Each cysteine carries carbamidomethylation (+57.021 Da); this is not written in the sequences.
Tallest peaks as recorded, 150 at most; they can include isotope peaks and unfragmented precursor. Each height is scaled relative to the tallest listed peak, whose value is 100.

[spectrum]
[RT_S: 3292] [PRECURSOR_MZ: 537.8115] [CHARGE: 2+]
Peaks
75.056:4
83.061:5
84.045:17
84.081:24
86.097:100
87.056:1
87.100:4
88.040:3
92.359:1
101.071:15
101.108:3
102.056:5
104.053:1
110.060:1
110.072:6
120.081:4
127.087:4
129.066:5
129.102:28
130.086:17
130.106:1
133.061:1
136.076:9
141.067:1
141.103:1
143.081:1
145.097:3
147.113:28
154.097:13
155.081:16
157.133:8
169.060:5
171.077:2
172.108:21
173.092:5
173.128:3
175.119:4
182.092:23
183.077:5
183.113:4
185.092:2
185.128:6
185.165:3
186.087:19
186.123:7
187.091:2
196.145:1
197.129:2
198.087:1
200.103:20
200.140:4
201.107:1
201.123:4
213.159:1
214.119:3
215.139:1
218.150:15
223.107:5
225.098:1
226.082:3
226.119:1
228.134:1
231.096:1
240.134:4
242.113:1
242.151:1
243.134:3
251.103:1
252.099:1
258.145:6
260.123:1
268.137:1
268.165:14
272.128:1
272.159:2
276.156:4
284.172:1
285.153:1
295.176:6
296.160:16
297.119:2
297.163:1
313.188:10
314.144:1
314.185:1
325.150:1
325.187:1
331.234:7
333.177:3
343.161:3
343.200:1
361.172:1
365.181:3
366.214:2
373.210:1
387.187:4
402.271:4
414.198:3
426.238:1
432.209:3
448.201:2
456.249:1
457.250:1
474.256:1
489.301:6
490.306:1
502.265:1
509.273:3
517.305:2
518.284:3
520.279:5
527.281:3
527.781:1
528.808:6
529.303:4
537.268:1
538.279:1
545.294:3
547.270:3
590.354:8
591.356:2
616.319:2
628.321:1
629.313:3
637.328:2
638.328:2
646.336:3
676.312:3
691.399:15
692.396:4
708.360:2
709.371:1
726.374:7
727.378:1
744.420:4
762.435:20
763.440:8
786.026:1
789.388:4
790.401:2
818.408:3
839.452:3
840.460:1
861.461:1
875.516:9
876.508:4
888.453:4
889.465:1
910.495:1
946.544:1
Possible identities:
1. QAIATTSALAK - confident
PTMs: none; Calculated monoisotopic mass: 1073.6081 Da; Bond coverage: 9 of 10; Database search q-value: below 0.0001; Measured neutral mass: 1073.608 Da
Peak assignments: 84.05 is Q-NH3 immonium, 84.08 is K-NH3 immonium, 86.10 is L/I immonium, 87.10 is L/I immonium isotope, 101.07 is a_1, 101.11 is K immonium, 129.10 is y_1-H2O, 130.09 is y_1-NH3, 130.11 is y_1-H2O isotope, 145.10 is int AT-CO, 147.11 is y_1, 155.08 is int AT-H2O, 157.13 is int AI-CO, 172.11 is a_2, 173.09 is int AT, 182.09 is b_2-H2O, 183.08 is b_2-NH3, 185.13 is int AI, 200.10 is b_2, 200.14 is y_2-H2O, 201.11 is b_2 isotope, 201.12 is y_2-NH3, 218.15 is y_2, 242.11 is int TSA-H2O, 260.12 is int TSA, 272.16 is int SAL, 295.18 is b_3-H2O, 296.16 is b_3-NH3, 297.16 is b_3-NH3 isotope, 313.19 is b_3, 331.23 is y_3, 343.20 is int SALA, 361.17 is int ATTS, 366.21 is b_4-H2O, 373.21 is y_8-NH3²⁺, 402.27 is y_4, 489.30 is y_5, 490.31 is y_5 isotope, 528.81 is precursor-H2O²⁺, 529.30 is precursor-NH3²⁺, 590.35 is y_6, 591.36 is y_6 isotope, 691.40 is y_7, 726.37 is b_8-H2O, 727.38 is b_8-H2O isotope, 744.42 is y_8-H2O, 762.44 is y_8, 763.44 is y_8 isotope, 875.52 is y_9, 910.50 is b_10-H2O
Likely interfering peptide: GQVLEVDGEK, charge 2, m/z 537.28; its peaks: 186.09 is b_2, 276.16 is y_2, 285.15 is b_3, 333.18 is y_3, 448.20 is y_4, 527.28 is b_5, 547.27 is y_5, 676.31 is y_6

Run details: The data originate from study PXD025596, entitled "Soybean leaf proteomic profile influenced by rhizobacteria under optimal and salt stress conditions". Material from Glycine max was analysed. Recorded for this sample: material: leaf; setting: growth chamber, vermiculite; time: 28 days after planting. For digestion, trypsin was used. Acquisition instrument: Q Exactive HF.